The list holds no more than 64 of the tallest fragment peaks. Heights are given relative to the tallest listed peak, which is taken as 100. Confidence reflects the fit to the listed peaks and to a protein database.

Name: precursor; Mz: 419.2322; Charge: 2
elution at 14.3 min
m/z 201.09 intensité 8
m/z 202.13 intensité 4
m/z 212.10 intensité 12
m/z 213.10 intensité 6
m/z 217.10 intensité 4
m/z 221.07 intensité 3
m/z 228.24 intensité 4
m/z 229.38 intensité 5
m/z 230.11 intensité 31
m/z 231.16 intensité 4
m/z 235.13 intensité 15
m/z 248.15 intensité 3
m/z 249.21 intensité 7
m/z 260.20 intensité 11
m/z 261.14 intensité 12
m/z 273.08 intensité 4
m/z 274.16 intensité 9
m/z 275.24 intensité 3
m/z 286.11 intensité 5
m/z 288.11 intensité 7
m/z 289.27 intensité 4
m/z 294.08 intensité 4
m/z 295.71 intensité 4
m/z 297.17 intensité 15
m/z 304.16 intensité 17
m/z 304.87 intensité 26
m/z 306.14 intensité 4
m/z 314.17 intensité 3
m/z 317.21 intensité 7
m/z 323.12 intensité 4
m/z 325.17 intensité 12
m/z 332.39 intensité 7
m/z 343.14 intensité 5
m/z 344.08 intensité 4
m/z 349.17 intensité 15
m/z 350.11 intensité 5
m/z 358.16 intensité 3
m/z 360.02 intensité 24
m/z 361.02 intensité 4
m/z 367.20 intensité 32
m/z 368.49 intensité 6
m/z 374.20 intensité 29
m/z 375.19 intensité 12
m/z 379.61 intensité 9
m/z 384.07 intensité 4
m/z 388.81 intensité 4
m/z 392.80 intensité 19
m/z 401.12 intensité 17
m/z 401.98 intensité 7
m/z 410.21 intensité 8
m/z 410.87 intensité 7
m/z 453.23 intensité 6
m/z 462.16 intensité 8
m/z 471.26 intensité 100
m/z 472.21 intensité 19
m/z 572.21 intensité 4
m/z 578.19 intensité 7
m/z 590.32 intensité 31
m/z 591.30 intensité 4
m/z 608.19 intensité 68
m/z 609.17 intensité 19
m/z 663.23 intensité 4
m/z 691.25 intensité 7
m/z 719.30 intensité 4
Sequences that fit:
#1 TQHPGGLK (99%)
Modifications: none; Molecular formula: C36H60N12O11; Calculated monoisotopic mass: 836.4505 Da; Precursor mass error: -0.7 ppm; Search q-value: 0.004; Protein match: Large ribosomal subunit protein uL13 (rplM, P70974); Neutral mass: 836.450 Da; Cleavage: one end was not made by the enzyme
Peak annotations:
m/z 201.09 intensité 8 none
m/z 202.13 intensité 4 none
m/z 212.10 intensité 12 b2-H2O+
m/z 213.10 intensité 6 none
m/z 217.10 intensité 4 none
m/z 221.07 intensité 3 none
m/z 228.24 intensité 4 none
m/z 229.38 intensité 5 none
m/z 230.11 intensité 31 b2+
m/z 231.16 intensité 4 none
m/z 235.13 intensité 15 none
m/z 248.15 intensité 3 none
m/z 249.21 intensité 7 none
m/z 260.20 intensité 11 y2+
m/z 261.14 intensité 12 b5++
m/z 273.08 intensité 4 none
m/z 274.16 intensité 9 none
m/z 275.24 intensité 3 none
m/z 286.11 intensité 5 none
m/z 288.11 intensité 7 none
m/z 289.27 intensité 4 none
m/z 294.08 intensité 4 none
m/z 295.71 intensité 4 none
m/z 297.17 intensité 15 none
m/z 304.16 intensité 17 none
m/z 304.87 intensité 26 y6++
m/z 306.14 intensité 4 none
m/z 314.17 intensité 3 none
m/z 317.21 intensité 7 y3+
m/z 323.12 intensité 4 none
m/z 325.17 intensité 12 none
m/z 332.39 intensité 7 none
m/z 343.14 intensité 5 none
m/z 344.08 intensité 4 none
m/z 349.17 intensité 15 b3-H2O+
m/z 350.11 intensité 5 none
m/z 358.16 intensité 3 none
m/z 360.02 intensité 24 none
m/z 361.02 intensité 4 none
m/z 367.20 intensité 32 b3+
m/z 368.49 intensité 6 none
m/z 374.20 intensité 29 y4+
m/z 375.19 intensité 12 none
m/z 379.61 intensité 9 none
m/z 384.07 intensité 4 none
m/z 388.81 intensité 4 none
m/z 392.80 intensité 19 none
m/z 401.12 intensité 17 none
m/z 401.98 intensité 7 none
m/z 410.21 intensité 8 precursor-H2O++
m/z 410.87 intensité 7 none
m/z 453.23 intensité 6 none
m/z 462.16 intensité 8 none
m/z 471.26 intensité 100 y5+
m/z 472.21 intensité 19 y5+ isotope
m/z 572.21 intensité 4 none
m/z 578.19 intensité 7 b6+
m/z 590.32 intensité 31 none
m/z 591.30 intensité 4 none
m/z 608.19 intensité 68 y6+
m/z 609.17 intensité 19 y6+ isotope
m/z 663.23 intensité 4 none
m/z 691.25 intensité 7 b7+
m/z 719.30 intensité 4 none

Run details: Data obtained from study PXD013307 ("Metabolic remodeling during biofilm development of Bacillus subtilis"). This one is from Bacillus subtilis subsp. subtilis NCIB 3610 = ATCC 6051 = DSM 10. Cell pellets lysed in 6 M guanidine HCl with heating, methanol precipitation, reduction/alkylation (TCEP/CAA) in urea, overnight trypsin digestion, Strata-X desalting; peptides analysed by nanoLC-MS/MS on Orbitrap instruments. Experimental condition: strain: NCIB 3610; material: pellicle biofilm cells; time: 32 h. Protein cleavage by trypsin. Peptides were fragmented with HCD. Fragment tolerance: 0.5 m/z.